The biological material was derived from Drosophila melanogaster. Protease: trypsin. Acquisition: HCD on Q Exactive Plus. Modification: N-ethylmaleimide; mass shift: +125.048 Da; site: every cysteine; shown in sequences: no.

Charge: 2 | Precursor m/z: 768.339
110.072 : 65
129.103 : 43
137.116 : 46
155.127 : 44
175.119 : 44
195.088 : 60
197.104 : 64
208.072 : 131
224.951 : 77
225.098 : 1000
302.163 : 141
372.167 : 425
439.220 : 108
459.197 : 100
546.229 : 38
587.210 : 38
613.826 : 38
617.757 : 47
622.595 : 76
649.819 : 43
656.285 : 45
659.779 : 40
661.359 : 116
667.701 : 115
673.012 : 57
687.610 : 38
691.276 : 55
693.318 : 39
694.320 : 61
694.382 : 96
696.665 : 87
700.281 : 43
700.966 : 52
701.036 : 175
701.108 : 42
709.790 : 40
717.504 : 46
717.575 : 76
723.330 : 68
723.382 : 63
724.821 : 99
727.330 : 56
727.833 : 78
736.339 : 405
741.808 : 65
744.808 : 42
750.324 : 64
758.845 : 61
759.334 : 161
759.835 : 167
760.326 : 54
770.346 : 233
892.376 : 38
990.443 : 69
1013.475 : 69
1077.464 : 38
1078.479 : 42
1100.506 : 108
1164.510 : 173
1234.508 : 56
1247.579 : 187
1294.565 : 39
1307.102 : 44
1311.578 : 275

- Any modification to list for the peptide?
  Yes, it has oxidation on M12 and a heavy SILAC label on K13.

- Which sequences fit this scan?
  SHFSSGETTYHM(ox)K(+8) (99%)

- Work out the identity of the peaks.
  m/z 225.098: b(2)
m/z 372.167: b(3)
m/z 736.339: precursor-CH4SO(2+)
m/z 1311.578: y(11)
m/z 1247.579: y(11)-CH4SO
m/z 1164.510: y(10)
m/z 759.835: precursor-H2O(2+) iso1
m/z 759.334: precursor-H2O(2+)
m/z 302.163: y(2)
m/z 1100.506: y(10)-CH4SO
m/z 439.220: y(3)
m/z 459.197: b(4)
m/z 724.821: y(12)(2+)
m/z 990.443: y(8)
m/z 1013.475: y(9)-CH4SO
m/z 110.072: immonium H
m/z 197.104: a(2)
m/z 1234.508: b(11)
m/z 691.276: b(12)(2+)
m/z 617.757: b(11)(2+)
m/z 137.116: y(1)-H2O
m/z 656.285: y(11)(2+)
m/z 155.127: y(1)
m/z 1294.565: y(11)-NH3
m/z 1077.464: y(9)
m/z 546.229: b(5)

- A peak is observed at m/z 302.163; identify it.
  The annotation at m/z 302.163 is y(2), which stands for the last 2 residues (MK), charge 1+.